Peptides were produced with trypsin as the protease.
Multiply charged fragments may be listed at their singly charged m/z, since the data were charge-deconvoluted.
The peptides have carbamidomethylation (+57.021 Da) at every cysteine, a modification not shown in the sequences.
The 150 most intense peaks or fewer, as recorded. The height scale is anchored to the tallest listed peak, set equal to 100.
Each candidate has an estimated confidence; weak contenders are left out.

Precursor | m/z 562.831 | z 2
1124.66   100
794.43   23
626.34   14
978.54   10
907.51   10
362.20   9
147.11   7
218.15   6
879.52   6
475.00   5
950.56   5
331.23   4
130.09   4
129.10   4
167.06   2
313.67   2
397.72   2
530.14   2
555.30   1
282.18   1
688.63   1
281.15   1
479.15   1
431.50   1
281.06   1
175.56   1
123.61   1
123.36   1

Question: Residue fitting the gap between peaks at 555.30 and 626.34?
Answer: The gap equals 71.04 and corresponds to alanine (A), which has a residue mass of 71.04.

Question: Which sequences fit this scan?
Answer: RQAAAGAPALAK (near certain)

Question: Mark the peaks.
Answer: 1124.66 (prec) | 794.43 (b9) | 626.34 (b7) | 978.54 (b11) | 907.51 (b10) | 362.20 (b8 2+) | 147.11 (y1) | 218.15 (y2) | 879.52 (a10) | 950.56 (a11) | 331.23 (y3) | 130.09 (y1-NH3) | 129.10 (y1-H2O) | 313.67 (b7 2+) | 397.72 (b9 2+) | 555.30 (b6) | 282.18 (int PAL)

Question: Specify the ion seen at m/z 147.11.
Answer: That's y1 at m/z 147.11, in other words the last residue (K), charge 1+.

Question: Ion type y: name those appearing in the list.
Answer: y1, y2 and y3.

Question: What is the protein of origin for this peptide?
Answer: Serine/threonine protein phosphatase 2A regulatory subunit (LOC113504892, A0A7E5WRC6, Trichoplusia ni), residues 453 to 464.

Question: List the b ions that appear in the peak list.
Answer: b6, b7, b8, b9, b10 and b11.